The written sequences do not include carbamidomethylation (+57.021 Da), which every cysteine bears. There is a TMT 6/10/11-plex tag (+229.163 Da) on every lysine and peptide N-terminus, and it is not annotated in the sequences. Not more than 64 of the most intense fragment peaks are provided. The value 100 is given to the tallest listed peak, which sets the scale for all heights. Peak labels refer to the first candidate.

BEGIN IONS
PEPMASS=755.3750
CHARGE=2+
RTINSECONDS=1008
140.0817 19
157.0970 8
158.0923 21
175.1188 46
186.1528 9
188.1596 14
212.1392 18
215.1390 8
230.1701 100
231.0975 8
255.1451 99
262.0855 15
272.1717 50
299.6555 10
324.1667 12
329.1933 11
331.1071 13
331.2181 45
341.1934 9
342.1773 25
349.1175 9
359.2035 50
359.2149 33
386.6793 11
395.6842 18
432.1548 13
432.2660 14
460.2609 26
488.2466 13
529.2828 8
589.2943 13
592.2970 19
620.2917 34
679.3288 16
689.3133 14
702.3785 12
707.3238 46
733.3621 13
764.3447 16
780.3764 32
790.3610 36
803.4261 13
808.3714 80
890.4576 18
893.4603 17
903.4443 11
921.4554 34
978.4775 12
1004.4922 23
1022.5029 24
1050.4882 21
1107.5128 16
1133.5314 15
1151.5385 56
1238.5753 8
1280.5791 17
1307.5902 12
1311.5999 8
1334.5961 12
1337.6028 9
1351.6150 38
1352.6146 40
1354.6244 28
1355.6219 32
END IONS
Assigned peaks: y1 +R 175.12, y2 +P 272.17, y3 +S 359.20, y4 +E 488.25, y5 +T 589.29, y6 +L 702.38, y7 +T 803.43, y8 +S 890.46, y9 +C 1050.49, b1 +E 359.21, b2 +T 460.26, b3 +C 620.29, b4 +S 707.32, b5 +T 808.37, b6 +L 921.46, b7 +T 1022.50, b8 +E 1151.54, b9 +S 1238.58, y1-17 158.09, y2-17 255.15, y3-18 341.19, y3-17 342.18, b4-18 689.31, b5-18 790.36, b6-18 903.44, b7-18 1004.49, b8-18 1133.53, a1 331.22, a2 432.27, a3 592.30, a4 679.33, a5 780.38, a6 893.46, internal TL 215.14, internal TE 231.10, internal TC 262.09, internal TCS-18 331.11, internal TCS 349.12, cleaved tag 230.17
Shortlist:
1) ETCSTLTESPR, 99%
Modifications: only the fixed ones | Chemical formula: C58[13C]4H105N16[15N]O24S | Share of listed intensity explained: 74% | Bond coverage: 10 of 10 | Source protein: Enhancer of mRNA-decapping protein 4 (Edc4, Q3ZAV8) | Species: Rattus norvegicus

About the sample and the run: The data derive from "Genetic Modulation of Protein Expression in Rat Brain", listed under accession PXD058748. The sample originates from Rattus norvegicus. Sample conditions: material: whole brain. Digest: trypsin. Spectra were acquired by HCD fragmentation; the instrument was Orbitrap Fusion.